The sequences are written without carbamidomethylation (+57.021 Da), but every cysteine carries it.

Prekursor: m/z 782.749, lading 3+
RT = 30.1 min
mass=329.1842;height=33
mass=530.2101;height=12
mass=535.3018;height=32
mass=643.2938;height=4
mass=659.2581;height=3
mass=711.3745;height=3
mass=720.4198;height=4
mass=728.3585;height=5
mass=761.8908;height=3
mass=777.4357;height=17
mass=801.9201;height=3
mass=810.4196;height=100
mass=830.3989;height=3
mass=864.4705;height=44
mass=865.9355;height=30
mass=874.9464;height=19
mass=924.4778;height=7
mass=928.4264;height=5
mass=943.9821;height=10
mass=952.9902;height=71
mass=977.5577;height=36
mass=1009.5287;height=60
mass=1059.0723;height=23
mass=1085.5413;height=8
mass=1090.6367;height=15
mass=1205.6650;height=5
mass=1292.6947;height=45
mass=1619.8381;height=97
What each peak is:
y(5) 535.3018
y(7) +GK 720.4198
y(8) +G 777.4357
y(9) +S 864.4705
y(10) +L 977.5577
y(11) +I 1090.6367
y(12) +D 1205.6650
y(13) +S 1292.6947
y(14)++ +E 711.3745
y(15)++ +T 761.8908
y(16) +P 1619.8381
y(16)++ 810.4196
y(17)++ +E 874.9464
y(18)++ +V 924.4778
y(19)++ +G 952.9902
y(20)++ +I 1009.5287
y(21)++ +V 1059.0723
b(3) +TQV 329.1842
y(16)-NH3++ 801.9201
y(17)-H2O++ 865.9355
y(19)-H2O++ 943.9821
int PTESD 530.2101
int PTESDI 643.2938
Candidate: TQVIGVEPTESDILSGGKPGPHK (prob. 99%)
Modified residues: none
Elemental formula: C102H168N28O35
Calculated mass: 2345.2227 Da
Intensity explained: 97%
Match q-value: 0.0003
Order not shown by the fragments: T1-Q2, G17-K18, P19-K23

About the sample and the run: organism=Arabidopsis thaliana. Experimental condition: strain: Col-0; time: 2.5 weeks growth; medium: soil, 16 hour photoperiod. Proteins were proteolysed with trypsin. The instrument used was Q Exactive.